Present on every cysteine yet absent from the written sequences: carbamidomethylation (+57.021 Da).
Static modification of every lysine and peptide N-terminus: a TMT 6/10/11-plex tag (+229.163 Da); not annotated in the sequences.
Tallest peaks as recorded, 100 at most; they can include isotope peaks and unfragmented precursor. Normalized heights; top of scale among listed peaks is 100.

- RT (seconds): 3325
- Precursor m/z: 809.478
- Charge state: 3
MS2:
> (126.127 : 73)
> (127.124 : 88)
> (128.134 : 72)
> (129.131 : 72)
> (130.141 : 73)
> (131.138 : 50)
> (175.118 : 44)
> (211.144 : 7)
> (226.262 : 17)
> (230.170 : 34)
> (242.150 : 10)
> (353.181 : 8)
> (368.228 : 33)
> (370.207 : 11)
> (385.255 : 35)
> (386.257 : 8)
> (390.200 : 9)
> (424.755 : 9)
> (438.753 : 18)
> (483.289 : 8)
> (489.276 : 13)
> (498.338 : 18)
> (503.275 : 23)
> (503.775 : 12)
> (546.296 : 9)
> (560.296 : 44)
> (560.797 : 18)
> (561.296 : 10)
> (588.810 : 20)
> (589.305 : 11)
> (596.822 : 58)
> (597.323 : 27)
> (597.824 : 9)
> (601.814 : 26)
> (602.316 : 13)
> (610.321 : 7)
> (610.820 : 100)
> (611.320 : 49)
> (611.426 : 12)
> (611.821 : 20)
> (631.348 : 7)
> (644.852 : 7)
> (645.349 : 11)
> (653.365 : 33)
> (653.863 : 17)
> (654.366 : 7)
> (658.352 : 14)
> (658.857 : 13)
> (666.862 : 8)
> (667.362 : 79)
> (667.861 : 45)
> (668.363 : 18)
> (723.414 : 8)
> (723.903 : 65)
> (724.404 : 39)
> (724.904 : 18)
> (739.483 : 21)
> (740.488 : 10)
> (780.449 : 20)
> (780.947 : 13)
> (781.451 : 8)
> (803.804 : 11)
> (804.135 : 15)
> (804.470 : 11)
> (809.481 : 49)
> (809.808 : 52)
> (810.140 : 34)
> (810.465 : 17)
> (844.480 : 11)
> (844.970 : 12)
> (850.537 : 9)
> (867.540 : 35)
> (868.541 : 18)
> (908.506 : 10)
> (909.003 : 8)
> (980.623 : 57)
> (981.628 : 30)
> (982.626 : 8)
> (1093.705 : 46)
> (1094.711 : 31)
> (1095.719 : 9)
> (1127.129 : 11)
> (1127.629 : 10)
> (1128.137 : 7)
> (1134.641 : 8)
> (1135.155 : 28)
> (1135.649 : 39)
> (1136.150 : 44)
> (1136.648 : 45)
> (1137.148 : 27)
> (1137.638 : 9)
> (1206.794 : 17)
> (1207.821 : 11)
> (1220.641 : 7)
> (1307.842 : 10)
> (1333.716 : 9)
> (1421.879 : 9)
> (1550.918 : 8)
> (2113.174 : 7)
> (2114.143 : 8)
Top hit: CKEENTIILQQLLPLR [near certain, 99%]
PTMs: only the fixed ones
Formula: C102[13C]8H190N26[15N]2O30S
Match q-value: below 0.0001
Protein: Neurolysin, mitochondrial (NLN, Q9BYT8)
Precursor neutral mass: 2425.412 Da
Residues whose order the peaks leave open: K2-E3, P14-L15
Explained peaks:
tag reporter: 126.127
tag reporter: 127.124
tag reporter: 128.134
tag reporter: 129.131
tag reporter: 130.141
tag reporter: 131.138
y1: 175.118
LP internal: 211.144
cleaved tag: 230.170
LQ internal: 242.150
y3-NH3: 368.228
LQQ internal: 370.207
y3: 385.255
y3 M+1: 386.257
b1: 390.200
b3++: 438.753
ILQQ internal: 483.289
y4: 498.338
b4++: 503.275
b4++ M+1: 503.775
b5++: 560.296
b5++ M+1: 560.797
b5++ M+2: 561.296
b6-H2O++: 601.814
b6-H2O++ M+1: 602.316
b6++: 610.820
b6++ M+1: 611.320
y5: 611.426
b6++ M+2: 611.821
b7-H2O++: 658.352
b7-H2O++ M+1: 658.857
b7++: 667.362
b7++ M+1: 667.861
b7++ M+2: 668.363
b8++: 723.903
b8++ M+1: 724.404
b8++ M+2: 724.904
y6: 739.483
y6 M+1: 740.488
b9++: 780.449
b9++ M+1: 780.947
b9++ M+2: 781.451
precursor-NH3+++: 803.804
precursor-NH3+++ M+1: 804.135
precursor-NH3+++ M+2: 804.470
precursor+++: 809.481
b10++: 844.480
y7: 867.540
y7 M+1: 868.541
b11++: 908.506
b11++ M+1: 909.003
y8: 980.623
y8 M+1: 981.628
y8 M+2: 982.626
y9: 1093.705
y9 M+1: 1094.711
y9 M+2: 1095.719
y10: 1206.794
b6: 1220.641
y11: 1307.842
b7: 1333.716
y12: 1421.879
y13: 1550.918

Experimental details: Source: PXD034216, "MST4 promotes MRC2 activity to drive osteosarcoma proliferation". Origin (species): Homo sapiens. Sample details: strain: SaOS-2; material: osteosarcoma cells; tmt mix: MST4 overexpression and empty vector control, three replicates each. Cleaved with trypsin. The spectra come from Orbitrap Fusion, and fragmentation was by HCD.